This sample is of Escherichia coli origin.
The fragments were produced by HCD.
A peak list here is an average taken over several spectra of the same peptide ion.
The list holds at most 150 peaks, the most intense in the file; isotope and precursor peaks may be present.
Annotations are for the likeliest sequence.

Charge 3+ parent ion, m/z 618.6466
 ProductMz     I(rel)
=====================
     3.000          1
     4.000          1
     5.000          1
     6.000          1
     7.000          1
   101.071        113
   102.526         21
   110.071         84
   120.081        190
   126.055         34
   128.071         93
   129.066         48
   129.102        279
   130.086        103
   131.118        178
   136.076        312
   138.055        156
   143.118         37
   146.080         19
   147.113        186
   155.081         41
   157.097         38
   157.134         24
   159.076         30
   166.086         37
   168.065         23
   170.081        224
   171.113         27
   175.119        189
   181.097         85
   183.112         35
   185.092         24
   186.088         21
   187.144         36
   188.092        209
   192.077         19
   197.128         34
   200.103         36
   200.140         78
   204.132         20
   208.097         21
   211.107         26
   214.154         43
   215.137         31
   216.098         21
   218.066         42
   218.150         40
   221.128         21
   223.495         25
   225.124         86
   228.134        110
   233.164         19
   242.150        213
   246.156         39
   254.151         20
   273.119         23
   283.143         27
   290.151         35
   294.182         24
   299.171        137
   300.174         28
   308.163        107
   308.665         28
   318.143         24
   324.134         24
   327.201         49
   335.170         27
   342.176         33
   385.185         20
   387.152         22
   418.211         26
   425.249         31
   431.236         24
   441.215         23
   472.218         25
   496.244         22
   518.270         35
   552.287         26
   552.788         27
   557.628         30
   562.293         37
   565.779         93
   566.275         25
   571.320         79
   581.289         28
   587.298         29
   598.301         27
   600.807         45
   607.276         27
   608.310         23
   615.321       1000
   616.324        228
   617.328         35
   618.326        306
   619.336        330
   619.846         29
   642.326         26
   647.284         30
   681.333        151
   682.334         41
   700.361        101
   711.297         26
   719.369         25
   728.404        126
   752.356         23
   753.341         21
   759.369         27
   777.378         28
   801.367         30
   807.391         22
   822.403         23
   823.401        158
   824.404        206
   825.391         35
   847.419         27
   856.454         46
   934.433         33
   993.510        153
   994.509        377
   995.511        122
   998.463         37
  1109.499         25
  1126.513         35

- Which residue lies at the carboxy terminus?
  Arginine (R).

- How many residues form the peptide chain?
  It has 16 residues.

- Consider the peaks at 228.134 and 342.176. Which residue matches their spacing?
  The step is 114.042; asparagine (N) has residue mass 114.043 and matches it.

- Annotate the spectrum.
  101.071 [Imm-Q]; 136.076 [Imm-Y]; 175.119 [y1]; 200.140 [a2]; 211.107 [b2-NH3]; 228.134 [b2]; 283.143 [int(QPG)]; 308.163 [y5++]; 308.665 [y5++ isotope]; 318.143 [int(PGY)]; 342.176 [b3]; 431.236 [y3]; 441.215 [int(PSQQ)]; 518.270 [y4]; 587.298 [y10++]; 598.301 [y5-NH3]; 615.321 [y5]; 616.324 [y5 isotope]; 617.328 [y5 2nd isotope]; 642.326 [y11-H2O++]; 681.333 [b6]; 682.334 [b6 isotope]; 728.404 [y6]; 856.454 [y7]; 998.463 [b9]; 1109.499 [b10-NH3]; 1126.513 [b10]

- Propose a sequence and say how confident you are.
  LNNPNQPGYQIPSQQR
Probability correct: 0.99

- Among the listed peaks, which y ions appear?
  y1, y3, y4, y5, y6, y7 and y10.

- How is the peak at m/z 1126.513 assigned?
  m/z 1126.513 is labelled b10, which refers to the first 10 residues (LNNPNQPGYQ), charge 1+.

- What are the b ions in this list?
  b2, b3, b6, b9 and b10.